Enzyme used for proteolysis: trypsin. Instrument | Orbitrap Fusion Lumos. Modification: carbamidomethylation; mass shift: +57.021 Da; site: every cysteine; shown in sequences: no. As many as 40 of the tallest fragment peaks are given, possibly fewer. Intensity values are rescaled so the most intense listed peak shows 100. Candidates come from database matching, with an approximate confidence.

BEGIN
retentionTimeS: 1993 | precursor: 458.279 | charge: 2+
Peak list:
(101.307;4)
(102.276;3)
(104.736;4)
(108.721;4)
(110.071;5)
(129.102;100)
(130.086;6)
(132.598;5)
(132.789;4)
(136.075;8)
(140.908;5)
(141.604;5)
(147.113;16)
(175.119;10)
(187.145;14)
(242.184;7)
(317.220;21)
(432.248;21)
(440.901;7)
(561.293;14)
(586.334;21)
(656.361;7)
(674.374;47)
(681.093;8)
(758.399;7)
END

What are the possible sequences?
  LKLEN[Deamidated]GLK | 99%

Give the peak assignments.
129.102 y1-H2O; 674.374 y6; 317.220 y3; 432.248 y4; 147.113 y1; 561.293 y5; 242.184 b2; 656.361 b6; 130.086 y1-NH3

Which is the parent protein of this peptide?
Alpha-2-macroglobulin (LOC113922167, A0A6J2D0A8), residues 181 to 188.